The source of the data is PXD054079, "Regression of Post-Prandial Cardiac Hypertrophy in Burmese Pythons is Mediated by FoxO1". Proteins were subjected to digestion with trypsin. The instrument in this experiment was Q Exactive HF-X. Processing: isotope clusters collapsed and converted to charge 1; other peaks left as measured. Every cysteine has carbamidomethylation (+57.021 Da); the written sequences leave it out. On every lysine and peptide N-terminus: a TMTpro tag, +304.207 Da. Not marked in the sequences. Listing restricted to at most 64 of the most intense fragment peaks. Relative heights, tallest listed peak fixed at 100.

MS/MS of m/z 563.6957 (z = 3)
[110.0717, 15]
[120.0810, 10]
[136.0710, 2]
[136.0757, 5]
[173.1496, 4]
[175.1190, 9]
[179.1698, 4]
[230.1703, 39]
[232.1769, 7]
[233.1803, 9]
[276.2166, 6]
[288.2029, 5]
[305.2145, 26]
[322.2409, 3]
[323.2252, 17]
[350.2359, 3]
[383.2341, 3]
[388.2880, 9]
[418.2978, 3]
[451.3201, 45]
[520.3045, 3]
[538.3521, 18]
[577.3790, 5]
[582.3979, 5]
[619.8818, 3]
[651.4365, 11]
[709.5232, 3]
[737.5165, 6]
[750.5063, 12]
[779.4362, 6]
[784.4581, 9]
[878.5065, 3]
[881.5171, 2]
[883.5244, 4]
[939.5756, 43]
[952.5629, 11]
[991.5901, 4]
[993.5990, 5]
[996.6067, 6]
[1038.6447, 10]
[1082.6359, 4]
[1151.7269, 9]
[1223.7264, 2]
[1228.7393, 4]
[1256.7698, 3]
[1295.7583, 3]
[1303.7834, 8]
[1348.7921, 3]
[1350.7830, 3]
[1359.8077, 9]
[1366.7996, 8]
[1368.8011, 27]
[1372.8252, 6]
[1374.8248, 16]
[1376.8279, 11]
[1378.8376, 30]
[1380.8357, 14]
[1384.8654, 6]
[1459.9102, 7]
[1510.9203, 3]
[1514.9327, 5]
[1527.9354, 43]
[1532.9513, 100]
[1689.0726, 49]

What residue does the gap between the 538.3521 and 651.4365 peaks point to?
Spacing 113.0844 -> leucine or isoleucine (L/I), residue mass 113.0841.

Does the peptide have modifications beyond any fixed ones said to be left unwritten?
No, none.

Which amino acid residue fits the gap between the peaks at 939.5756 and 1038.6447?
The peaks are 99.0691 apart, matching valine (V) with residue mass 99.0684.

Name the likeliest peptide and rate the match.
KSDVLSK
Match confidence: 0.99

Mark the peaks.
y1 +K (451.3201) | y2 +S (538.3521) | y3 +L (651.4365) | y4 +V (750.5063) | y6 +SD (952.5629) | b1 +K (737.5165) | b3 +SD (939.5756) | b4 +V (1038.6447) | b5 +L (1151.7269) | b6++ +S (619.8818) | a1 (709.5232) | p (1689.0726) | intact tag (305.2145)

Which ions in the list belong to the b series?
b1, b3, b4, b5 and b6.

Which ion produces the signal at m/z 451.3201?
m/z 451.3201, ion y1, the last residue (K), charge 1+.